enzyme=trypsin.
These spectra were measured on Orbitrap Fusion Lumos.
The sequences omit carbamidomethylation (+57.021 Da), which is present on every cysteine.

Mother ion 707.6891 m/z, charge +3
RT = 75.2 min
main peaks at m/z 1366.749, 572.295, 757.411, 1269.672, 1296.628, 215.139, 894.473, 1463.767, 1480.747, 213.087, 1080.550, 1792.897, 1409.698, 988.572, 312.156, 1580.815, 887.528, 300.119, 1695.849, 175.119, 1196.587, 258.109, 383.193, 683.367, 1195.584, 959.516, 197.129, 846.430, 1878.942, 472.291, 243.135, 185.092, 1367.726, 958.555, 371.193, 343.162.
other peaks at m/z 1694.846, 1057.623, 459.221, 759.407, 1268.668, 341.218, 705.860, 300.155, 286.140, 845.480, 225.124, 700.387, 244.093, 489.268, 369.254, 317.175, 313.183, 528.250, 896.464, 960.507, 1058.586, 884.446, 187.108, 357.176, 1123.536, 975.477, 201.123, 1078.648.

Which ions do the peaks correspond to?
y1 = 175.119, y4 = 572.295, y5 = 700.387, y6 = 757.411, y7 = 894.473, y8 = 1080.550, y9 = 1195.584, y10 = 1296.628, y11 = 1409.698, y12 = 1480.747, y14 = 1694.846, y16 = 1878.942, b2 = 243.135, y5-17 = 683.367, b2-18 = 225.124, b3-18 = 312.156, a2 = 215.139, int SP = 185.092, int IS = 201.123, int PD = 213.087, int DVA = 286.140, int SPD = 300.119, int PDVA = 383.193, y9 M+1 = 1196.587, y14 M+1 = 1695.849

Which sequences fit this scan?
EISPDVAITDWHGKPWNR [near certain]

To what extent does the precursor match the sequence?
We calculate m/z 707.6886, so the error is +0.7 ppm.

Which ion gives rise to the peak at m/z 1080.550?
Peak at m/z 1080.550, assigned y8: the last 8 residues (WHGKPWNR), charge 1+.